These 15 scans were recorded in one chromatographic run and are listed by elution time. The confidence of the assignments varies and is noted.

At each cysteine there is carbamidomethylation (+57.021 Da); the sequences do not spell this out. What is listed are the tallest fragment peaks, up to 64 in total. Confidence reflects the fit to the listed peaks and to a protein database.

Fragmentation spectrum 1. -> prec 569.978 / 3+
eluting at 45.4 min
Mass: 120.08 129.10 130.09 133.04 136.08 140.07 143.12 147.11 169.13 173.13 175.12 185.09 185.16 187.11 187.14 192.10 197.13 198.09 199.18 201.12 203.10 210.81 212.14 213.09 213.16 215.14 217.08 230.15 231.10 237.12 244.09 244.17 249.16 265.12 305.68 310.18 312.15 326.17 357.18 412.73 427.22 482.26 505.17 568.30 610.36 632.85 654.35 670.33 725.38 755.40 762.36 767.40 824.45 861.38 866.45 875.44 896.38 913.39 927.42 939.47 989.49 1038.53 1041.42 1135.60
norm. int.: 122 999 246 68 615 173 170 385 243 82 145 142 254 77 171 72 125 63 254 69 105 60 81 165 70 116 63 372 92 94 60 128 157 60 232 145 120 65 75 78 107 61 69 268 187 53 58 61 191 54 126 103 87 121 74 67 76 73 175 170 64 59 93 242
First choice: ETITKPVDVDSK(me)YAK
Probability: 80%
Neutral mass: 1706.912 Da
Assignments:
y1-H2O+ 129.10
y1-NH3+ 130.09
imm. Y 136.08
y1+ 147.11
y2-NH3+ 201.12
a2+ 203.10
b2-H2O+ 213.09
b2+ 231.10
y5++ 305.68
int(PVD) 312.15
b3-H2O+ 326.17
y7++ 412.73
b4-H2O+ 427.22
y10++ 568.30
y5+ 610.36
y6+ 725.38
y7+ 824.45
y8+ 939.47
y10+ 1135.60

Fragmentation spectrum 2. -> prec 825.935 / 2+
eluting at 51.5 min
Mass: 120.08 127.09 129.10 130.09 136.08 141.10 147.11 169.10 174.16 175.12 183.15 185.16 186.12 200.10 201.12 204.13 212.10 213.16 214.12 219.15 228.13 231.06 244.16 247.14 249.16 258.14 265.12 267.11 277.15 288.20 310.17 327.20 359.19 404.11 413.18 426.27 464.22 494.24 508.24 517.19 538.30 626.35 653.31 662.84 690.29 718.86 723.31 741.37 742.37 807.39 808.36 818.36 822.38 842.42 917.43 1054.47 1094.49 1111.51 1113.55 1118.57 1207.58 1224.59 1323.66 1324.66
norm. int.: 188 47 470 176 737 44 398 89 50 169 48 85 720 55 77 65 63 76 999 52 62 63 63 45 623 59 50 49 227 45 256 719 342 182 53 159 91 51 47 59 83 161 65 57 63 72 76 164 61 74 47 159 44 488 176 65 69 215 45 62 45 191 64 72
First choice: NVIVLGHVQDENGQK via the M+1 peak
Probability: 99%
Mods: none; Elemental formula: C70H116N22O24; Neutral mass: 1649.855 Da (M+1 peak)
Assignments:
y1-H2O+ 129.10
y1-NH3+ 130.09
y1+ 147.11
int(VI-CO) 185.16
a2+ 186.12
int(VI) 213.16
b2+ 214.12
int(VQ) 228.13
y2-NH3+ 258.14
b3-NH3+ 310.17
b3+ 327.20
b4+ 426.27
b10++ 538.30
y6+ 690.29
y13++ 718.86
y7+ 818.36
y8+ 917.43
y10-NH3+ 1094.49
y10+ 1111.51
y11-NH3+ 1207.58
y11+ 1224.59
y12+ 1323.66
y12+ isotope 1324.66

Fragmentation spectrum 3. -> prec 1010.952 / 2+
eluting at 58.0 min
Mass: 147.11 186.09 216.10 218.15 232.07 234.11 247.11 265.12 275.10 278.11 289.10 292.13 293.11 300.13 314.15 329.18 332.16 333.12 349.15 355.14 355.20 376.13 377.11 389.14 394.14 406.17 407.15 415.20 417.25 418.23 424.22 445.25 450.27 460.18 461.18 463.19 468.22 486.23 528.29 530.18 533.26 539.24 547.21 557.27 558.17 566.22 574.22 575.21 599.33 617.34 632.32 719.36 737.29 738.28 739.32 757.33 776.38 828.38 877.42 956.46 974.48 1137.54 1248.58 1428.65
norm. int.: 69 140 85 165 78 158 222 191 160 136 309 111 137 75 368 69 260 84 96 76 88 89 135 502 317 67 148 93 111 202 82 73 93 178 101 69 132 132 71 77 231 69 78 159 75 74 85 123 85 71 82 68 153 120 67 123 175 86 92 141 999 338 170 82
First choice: EYNANYQYPTGSVDAEAK via the M+1 peak
Probability: 99%
Mods: none; Elemental formula: C88H126N22O33; Neutral mass: 2019.889 Da (M+1 peak)
Assignments:
y1+ 147.11
int(NA) 186.09
y2+ 218.15
a2+ 265.12
b2-H2O+ 275.10
int(YN) 278.11
int(YQ) 292.13
b2+ 293.11
int(NAN) 300.13
y3-H2O+ 329.18
int(YNA) 349.15
b3-H2O+ 389.14
b3+ 407.15
y4+ 418.23
b4-H2O+ 460.18
int(YNAN) 463.19
y5+ 533.26
b5-H2O+ 574.22
b5-NH3+ 575.21
y6+ 632.32
y7+ 719.36
b6-H2O+ 737.29
b6-NH3+ 738.28
y8+ 776.38
y9+ 877.42
y10-H2O+ 956.46
y10+ 974.48
y11+ 1137.54
y12-NH3+ 1248.58
y13+ 1428.65

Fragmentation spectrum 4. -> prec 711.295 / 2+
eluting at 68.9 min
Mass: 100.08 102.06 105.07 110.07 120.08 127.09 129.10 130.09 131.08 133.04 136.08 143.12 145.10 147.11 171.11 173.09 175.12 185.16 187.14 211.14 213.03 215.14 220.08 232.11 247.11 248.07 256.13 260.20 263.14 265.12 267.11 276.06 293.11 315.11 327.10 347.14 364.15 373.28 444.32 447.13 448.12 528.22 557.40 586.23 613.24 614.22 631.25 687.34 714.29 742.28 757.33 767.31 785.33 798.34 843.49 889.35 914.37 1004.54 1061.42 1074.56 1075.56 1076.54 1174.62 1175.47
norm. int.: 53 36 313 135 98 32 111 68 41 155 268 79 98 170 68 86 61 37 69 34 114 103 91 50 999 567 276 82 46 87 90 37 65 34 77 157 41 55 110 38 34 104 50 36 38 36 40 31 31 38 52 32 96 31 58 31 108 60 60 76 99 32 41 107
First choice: ATCDSLHEFNPM
Probability: 75%
Neutral mass: 1420.575 Da
Assignments:
imm. E 102.06
imm. H 110.07
imm. F 120.08
imm. C(cam) 133.04
a2+ 145.10
b2+ 173.09
y2+ 247.11
b3-H2O+ 315.11
int(HEFN) 528.22
a7+ 757.33
b7-H2O+ 767.31
b7+ 785.33
b8+ 914.37
b10+ 1175.47

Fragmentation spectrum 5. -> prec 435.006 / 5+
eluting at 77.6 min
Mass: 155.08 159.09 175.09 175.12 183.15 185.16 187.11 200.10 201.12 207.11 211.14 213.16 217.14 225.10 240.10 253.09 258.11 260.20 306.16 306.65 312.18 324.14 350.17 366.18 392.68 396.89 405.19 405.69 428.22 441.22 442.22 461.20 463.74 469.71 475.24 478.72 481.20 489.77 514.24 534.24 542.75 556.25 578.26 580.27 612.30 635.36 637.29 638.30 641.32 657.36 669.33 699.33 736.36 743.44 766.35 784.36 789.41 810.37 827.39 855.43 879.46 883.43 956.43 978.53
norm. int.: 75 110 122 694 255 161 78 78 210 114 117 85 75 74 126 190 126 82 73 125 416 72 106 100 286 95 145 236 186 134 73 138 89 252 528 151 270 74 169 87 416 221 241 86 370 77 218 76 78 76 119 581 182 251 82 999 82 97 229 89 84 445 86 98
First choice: FGVHDIDVMAGAEQSHYHR via the M+2 peak
Probability: 99%
Mods: none; Elemental formula: C94H137N29O29S; Neutral mass: 2169.994 Da (M+2 peak)
Assignments:
y1+ 175.12
int(AGA) 200.10
int(SH) 225.10
int(EQ-H2O) 240.10
int(HD) 253.09
int(EQ) 258.11
y4++ 306.65
y2+ 312.18
y5++ 350.17
int(HDI) 366.18
b7++ 392.68
y6-H2O++ 405.19
y6-NH3++ 405.69
b4+ 441.22
b8++ 442.22
y7-H2O++ 469.71
y3+ 475.24
y7++ 478.72
int(HDID) 481.20
y8++ 514.24
y9-NH3++ 534.24
y9++ 542.75
b5+ 556.25
y10++ 578.26
y4+ 612.30
b6+ 669.33
y5+ 699.33
b7-H2O+ 766.35
b7+ 784.36
y6-NH3+ 810.37
y6+ 827.39
a8+ 855.43
b8+ 883.43
y7+ 956.43

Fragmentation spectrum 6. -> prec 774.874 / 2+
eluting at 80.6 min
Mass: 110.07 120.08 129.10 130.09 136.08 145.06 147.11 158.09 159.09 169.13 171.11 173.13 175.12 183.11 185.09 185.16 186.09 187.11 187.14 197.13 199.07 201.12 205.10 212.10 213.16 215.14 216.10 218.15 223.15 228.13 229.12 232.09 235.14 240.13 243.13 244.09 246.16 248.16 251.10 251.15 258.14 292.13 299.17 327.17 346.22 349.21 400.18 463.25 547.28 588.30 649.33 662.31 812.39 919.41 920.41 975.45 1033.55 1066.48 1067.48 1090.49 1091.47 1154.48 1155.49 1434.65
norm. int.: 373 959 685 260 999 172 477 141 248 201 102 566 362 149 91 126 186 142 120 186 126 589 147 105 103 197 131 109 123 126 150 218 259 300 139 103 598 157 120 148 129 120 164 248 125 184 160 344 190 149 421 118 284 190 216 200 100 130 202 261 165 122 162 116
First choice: ISGSLDYYWNTTK via the M+1 peak
Probability: 99%
Mods: none; Elemental formula: C71H102N16O23; Neutral mass: 1547.733 Da (M+1 peak)
Assignments:
y1-H2O+ 129.10
y1-NH3+ 130.09
imm. Y 136.08
int(SG) 145.06
y1+ 147.11
imm. W 159.09
a2+ 173.13
b2-H2O+ 183.11
b2+ 201.12
int(NT) 216.10
int(LD) 229.12
int(SGS) 232.09
b3-H2O+ 240.13
y2+ 248.16
b3+ 258.14
b4-H2O+ 327.17
y3+ 349.21
y4+ 463.25
y5+ 649.33
y6+ 812.39
y7+ 975.45
b9-H2O+ 1067.48
y8+ 1090.49
y12+ 1434.65

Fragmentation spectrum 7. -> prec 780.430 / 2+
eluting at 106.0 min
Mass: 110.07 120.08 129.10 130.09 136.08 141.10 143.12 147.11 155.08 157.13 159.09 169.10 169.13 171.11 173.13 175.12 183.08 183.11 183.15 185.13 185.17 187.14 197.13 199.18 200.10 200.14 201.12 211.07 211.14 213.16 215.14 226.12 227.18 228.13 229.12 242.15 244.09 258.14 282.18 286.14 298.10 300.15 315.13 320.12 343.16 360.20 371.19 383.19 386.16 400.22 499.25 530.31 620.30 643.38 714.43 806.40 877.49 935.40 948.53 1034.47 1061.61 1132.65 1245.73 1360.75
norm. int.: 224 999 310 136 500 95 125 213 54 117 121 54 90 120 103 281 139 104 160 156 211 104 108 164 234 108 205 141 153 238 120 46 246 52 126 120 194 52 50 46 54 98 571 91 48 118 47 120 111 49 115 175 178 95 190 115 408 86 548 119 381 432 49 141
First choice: not identified
Neutral mass: 1558.845 Da

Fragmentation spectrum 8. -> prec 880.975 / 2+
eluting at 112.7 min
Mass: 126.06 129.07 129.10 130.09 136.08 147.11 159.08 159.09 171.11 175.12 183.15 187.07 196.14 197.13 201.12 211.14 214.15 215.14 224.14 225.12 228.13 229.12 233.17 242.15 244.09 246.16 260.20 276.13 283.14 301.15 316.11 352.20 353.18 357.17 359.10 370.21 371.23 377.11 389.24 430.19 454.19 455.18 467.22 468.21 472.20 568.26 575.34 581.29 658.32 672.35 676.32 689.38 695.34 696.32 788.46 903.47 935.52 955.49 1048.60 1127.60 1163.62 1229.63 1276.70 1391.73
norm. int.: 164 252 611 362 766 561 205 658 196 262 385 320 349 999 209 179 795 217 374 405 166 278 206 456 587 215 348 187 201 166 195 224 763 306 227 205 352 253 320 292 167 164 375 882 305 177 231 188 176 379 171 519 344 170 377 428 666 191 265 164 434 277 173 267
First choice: QLQDLDIFVNSVEIK
Probability: 99%
Mods: none; Elemental formula: C79H129N19O26; Neutral mass: 1759.935 Da; Peptide ends: one end was not made by the enzyme
Assignments:
y1-H2O+ 129.10
y1-NH3+ 130.09
y1+ 147.11
int(DL-CO) 201.12
a2+ 214.15
b2-H2O+ 224.14
b2-NH3+ 225.12
int(DL) 229.12
b2+ 242.15
int(QD) 244.09
y2+ 260.20
int(VNS-H2O) 283.14
int(VNS) 301.15
b3-H2O+ 352.20
b3-NH3+ 353.18
int(LQD) 357.17
b3+ 370.21
y3-H2O+ 371.23
y3+ 389.24
int(NSVE) 430.19
b4-H2O+ 467.22
b4-NH3+ 468.21
y5+ 575.34
b5-NH3+ 581.29
y6-NH3+ 672.35
y6+ 689.38
b6-H2O+ 695.34
b6-NH3+ 696.32
y7+ 788.46
y8+ 935.52
b8-H2O+ 955.49
y9+ 1048.60
y10+ 1163.62
y11+ 1276.70
y12+ 1391.73

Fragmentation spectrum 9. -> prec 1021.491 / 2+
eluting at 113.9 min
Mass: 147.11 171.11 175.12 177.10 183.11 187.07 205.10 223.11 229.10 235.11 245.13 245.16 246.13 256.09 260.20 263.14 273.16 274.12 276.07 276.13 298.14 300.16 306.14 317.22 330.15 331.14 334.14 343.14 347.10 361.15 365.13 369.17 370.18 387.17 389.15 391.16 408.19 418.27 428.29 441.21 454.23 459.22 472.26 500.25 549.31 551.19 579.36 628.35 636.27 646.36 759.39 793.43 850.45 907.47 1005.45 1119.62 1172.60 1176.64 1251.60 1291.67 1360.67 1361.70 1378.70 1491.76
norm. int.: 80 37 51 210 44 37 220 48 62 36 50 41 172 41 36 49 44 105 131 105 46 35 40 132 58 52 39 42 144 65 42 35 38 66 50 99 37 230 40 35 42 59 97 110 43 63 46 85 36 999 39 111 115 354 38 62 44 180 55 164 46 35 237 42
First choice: GFADCLSN(deam)GVLGGFPMTGLK
Probability: 99%
Mods: deamidation on N8; Elemental formula: C90H140N22O28S2; Neutral mass: 2040.967 Da
Assignments:
y1+ 147.11
int(LG) 171.11
a2+ 177.10
int(AD) 187.07
b2+ 205.10
int(PM) 229.10
int(FP) 245.13
int(CL-CO) 246.13
y2+ 260.20
int(CL) 274.12
int(DC) 276.07
b3+ 276.13
y3+ 317.22
int(PMT) 330.15
int(FAD) 334.14
int(CLS-H2O) 343.14
int(ADC) 347.10
int(CLS) 361.15
int(DCL) 389.15
b4+ 391.16
y4+ 418.27
int(PMTGL) 500.25
y5+ 549.31
b5+ 551.19
y6-H2O+ 628.35
y6+ 646.36
y7+ 793.43
y8+ 850.45
y9+ 907.47
y11+ 1119.62
y12+ 1176.64
y13+ 1291.67
y14+ 1378.70

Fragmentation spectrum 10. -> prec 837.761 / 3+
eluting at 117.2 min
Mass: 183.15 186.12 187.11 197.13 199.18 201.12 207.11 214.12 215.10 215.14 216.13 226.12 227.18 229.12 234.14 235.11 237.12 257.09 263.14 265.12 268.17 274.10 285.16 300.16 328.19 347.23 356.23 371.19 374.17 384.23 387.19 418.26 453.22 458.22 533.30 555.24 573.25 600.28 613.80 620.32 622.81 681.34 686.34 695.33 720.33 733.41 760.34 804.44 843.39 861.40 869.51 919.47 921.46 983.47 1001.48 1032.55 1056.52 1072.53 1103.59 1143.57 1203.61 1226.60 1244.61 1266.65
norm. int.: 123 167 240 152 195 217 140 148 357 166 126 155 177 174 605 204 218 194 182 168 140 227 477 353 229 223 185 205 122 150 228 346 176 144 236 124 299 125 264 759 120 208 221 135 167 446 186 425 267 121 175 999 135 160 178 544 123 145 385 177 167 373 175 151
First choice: GLNVNDKNGTAGTYAIDAISDAISK via the M+3 peak
Probability: 98%
Mods: none; Elemental formula: C106H174N30O40; Neutral mass: 2510.261 Da (M+3 peak)
Assignments:
int(NV-CO) 186.12
y4-NH3++ 201.12
int(YA-CO) 207.11
int(NV) 214.12
y2-H2O+ 216.13
int(ID) 229.12
y2+ 234.14
int(YA) 235.11
int(TY-CO) 237.12
int(TY) 265.12
int(SDA) 274.10
b3+ 285.16
int(AID) 300.16
y3+ 347.23
a4+ 356.23
int(AIDA) 371.19
b4+ 384.23
int(DAIS) 387.19
y4+ 418.26
y5+ 533.30
y6+ 620.32
y7+ 733.41
y8+ 804.44
y9+ 919.47
y10+ 1032.55
y11+ 1103.59
y12+ 1266.65

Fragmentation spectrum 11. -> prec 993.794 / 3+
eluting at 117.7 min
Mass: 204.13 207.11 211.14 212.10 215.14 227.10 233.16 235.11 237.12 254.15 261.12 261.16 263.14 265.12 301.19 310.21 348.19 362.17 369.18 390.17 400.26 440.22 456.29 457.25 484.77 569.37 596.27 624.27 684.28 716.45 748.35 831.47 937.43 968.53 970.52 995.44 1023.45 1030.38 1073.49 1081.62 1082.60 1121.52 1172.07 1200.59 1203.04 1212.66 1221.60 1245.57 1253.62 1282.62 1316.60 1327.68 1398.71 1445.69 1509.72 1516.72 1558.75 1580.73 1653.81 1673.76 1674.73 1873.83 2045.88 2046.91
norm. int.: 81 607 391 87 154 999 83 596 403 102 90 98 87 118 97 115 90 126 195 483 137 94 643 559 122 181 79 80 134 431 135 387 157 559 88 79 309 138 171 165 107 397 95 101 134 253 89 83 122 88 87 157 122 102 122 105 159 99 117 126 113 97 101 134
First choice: AYIPEYPVGDAEDCADMIHDFLPIAR via the M+1 peak
Probability: 99%
Mods: only the fixed ones; Elemental formula: C133H196N32O42S2; Neutral mass: 2978.360 Da (M+1 peak)
Assignments:
a2+ 207.11
int(IP) 211.14
int(PE) 227.10
int(FL-CO) 233.16
b2+ 235.11
int(PVG) 254.15
int(YP) 261.12
int(FL) 261.16
b3+ 348.19
int(PVGD) 369.18
int(PEY) 390.17
int(PVGDA) 440.22
y4+ 456.29
y8++ 484.77
y5+ 569.37
y6+ 716.45
y7+ 831.47
y16++ 937.43
y8+ 968.53
y18++ 1023.45
y9+ 1081.62
y20++ 1121.52
y21++ 1203.04
y10+ 1212.66
y11+ 1327.68
y12+ 1398.71
y13+ 1558.75
y14+ 1673.76
y16+ 1873.83
y18+ 2045.88

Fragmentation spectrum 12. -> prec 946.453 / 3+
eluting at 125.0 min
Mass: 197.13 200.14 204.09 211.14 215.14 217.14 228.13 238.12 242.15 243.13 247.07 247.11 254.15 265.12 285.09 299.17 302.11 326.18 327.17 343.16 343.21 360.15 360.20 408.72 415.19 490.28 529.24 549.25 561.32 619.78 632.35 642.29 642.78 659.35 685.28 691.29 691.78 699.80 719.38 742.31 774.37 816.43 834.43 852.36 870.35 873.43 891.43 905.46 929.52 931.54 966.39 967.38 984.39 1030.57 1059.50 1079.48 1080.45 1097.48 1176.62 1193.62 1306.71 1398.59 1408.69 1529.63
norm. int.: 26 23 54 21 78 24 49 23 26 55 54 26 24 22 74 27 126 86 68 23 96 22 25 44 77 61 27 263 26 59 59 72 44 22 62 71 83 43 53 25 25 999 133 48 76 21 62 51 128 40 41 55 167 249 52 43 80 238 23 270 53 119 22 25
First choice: TPGADDQGGANLWDMIYTLPSAAFPAR via the M+2 peak
Probability: 98%
Mods: none; Elemental formula: C126H187N33O40S; Neutral mass: 2836.337 Da (M+2 peak)
Assignments:
int(TL-H2O) 197.13
int(LP) 211.14
int(TL) 215.14
a3+ 228.13
b3-H2O+ 238.12
int(DM) 247.07
int(YT-H2O) 247.11
int(YT) 265.12
a4+ 299.17
int(WD) 302.11
y3-NH3+ 326.18
b4+ 327.17
y3+ 343.21
y7++ 360.20
y8++ 408.72
int(LWD) 415.19
y4+ 490.28
int(NLWD) 529.24
y5+ 561.32
y6+ 632.35
b7+ 685.28
y7+ 719.38
b8+ 742.31
y8+ 816.43
b10-H2O+ 852.36
b10+ 870.35
y9+ 929.52
b11-H2O+ 966.39
b11-NH3+ 967.38
b11+ 984.39
y10+ 1030.57
b12-H2O+ 1079.48
b12-NH3+ 1080.45
b12+ 1097.48
y11-NH3+ 1176.62
y11+ 1193.62
y12+ 1306.71
b14+ 1398.59
b15+ 1529.63

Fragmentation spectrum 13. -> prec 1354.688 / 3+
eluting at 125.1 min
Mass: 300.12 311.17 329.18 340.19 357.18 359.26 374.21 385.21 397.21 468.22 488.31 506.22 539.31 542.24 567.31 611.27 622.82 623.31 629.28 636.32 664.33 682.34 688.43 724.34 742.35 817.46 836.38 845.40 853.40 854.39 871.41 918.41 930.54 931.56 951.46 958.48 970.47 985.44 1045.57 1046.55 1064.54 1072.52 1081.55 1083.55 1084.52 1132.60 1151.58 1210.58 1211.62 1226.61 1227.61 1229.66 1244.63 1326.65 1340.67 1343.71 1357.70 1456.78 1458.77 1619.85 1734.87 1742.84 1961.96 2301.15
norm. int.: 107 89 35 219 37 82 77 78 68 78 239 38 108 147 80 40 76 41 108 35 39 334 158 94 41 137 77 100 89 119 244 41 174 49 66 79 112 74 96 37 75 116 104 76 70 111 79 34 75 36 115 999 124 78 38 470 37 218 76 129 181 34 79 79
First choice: GIGTINNSNPLYIVDGMPIEGGIDYLNPSDIESIEVLK via the M+2 peak
Probability: 90%
Mods: none; Elemental formula: C180H287N43O61S; Neutral mass: 4061.042 Da (M+2 peak)
Assignments:
int(PSD) 300.12
b4-H2O+ 311.17
b4+ 329.18
int(PIE) 340.19
int(IEGG) 357.18
y3+ 359.26
int(PLY) 374.21
int(IVDG) 385.21
int(PIEG) 397.21
y4+ 488.31
int(DYLN) 506.22
int(PSDIE) 542.24
int(PIEGGI) 567.31
int(PSDIES) 629.28
y6+ 688.43
y7+ 817.46
b9-H2O+ 853.40
b9-NH3+ 854.39
b9+ 871.41
y8+ 930.54
b10-NH3+ 951.46
y9+ 1045.57
b11-NH3+ 1064.54
b11+ 1081.55
y10+ 1132.60
b12-H2O+ 1226.61
b12-NH3+ 1227.61
y11+ 1229.66
b12+ 1244.63
b13-NH3+ 1340.67
y12+ 1343.71
b13+ 1357.70
b14+ 1456.78
y14+ 1619.85
y15+ 1734.87
b17-NH3+ 1742.84
y21+ 2301.15

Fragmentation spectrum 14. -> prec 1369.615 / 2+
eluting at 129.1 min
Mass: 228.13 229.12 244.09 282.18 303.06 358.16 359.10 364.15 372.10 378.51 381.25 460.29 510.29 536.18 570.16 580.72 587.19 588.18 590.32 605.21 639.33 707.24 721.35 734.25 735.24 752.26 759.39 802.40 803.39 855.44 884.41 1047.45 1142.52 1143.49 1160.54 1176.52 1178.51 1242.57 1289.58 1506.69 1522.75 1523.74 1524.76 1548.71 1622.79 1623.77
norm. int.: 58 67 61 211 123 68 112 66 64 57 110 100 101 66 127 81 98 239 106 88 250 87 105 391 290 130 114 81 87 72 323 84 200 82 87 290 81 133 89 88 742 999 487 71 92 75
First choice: ESCNNFYEAVPAIVEEYMNEISK via the M+2 peak
Probability: 90%
Mods: only the fixed ones; Elemental formula: C119H178N28O42S2; Neutral mass: 2737.215 Da (M+2 peak)
Assignments:
int(PAI) 282.18
int(VEE) 358.16
b3-H2O+ 359.10
int(YEA) 364.15
int(VPAI) 381.25
b5-H2O+ 587.19
b5-NH3+ 588.18
y5+ 590.32
b5+ 605.21
int(PAIVEE) 639.33
y6+ 721.35
b6-H2O+ 734.25
b6-NH3+ 735.24
b6+ 752.26
y14-H2O++ 802.40
y7+ 884.41
y9+ 1142.52
y13+ 1522.75
y13+ isotope 1523.74

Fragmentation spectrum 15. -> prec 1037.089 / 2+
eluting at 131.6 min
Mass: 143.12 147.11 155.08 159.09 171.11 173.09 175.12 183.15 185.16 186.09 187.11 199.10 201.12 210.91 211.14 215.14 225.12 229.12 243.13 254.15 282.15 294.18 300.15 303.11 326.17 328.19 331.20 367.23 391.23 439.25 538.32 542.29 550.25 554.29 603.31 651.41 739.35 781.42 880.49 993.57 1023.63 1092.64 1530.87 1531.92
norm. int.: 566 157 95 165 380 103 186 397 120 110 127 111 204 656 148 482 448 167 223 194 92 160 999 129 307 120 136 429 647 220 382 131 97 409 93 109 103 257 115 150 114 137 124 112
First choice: ELGIEPIDLVIVNLYPFK via the M+1 peak
Probability: 99%
Mods: none; Elemental formula: C100H158N20O27; Neutral mass: 2072.163 Da (M+1 peak)
Assignments:
int(LG-CO) 143.12
y1+ 147.11
int(LG) 171.11
int(PI-CO) 183.15
int(ID-CO) 201.12
int(PI) 211.14
a2+ 215.14
b2-H2O+ 225.12
int(ID) 229.12
b2+ 243.13
b3-H2O+ 282.15
y2+ 294.18
b3+ 300.15
int(PID) 326.17
int(DLV) 328.19
y3+ 391.23
int(PIDL) 439.25
y9-NH3++ 538.32
y4+ 554.29
int(PIDLVI) 651.41
y6+ 781.42
y7+ 880.49
y8+ 993.57
y9+ 1092.64
y13+ 1530.87

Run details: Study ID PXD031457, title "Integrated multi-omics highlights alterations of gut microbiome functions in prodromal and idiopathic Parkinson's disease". Conditions of this sample: organism: human gut metagenome; material: feces. Proteins were cut into peptides with trypsin. Source instrument: Q Exactive HF.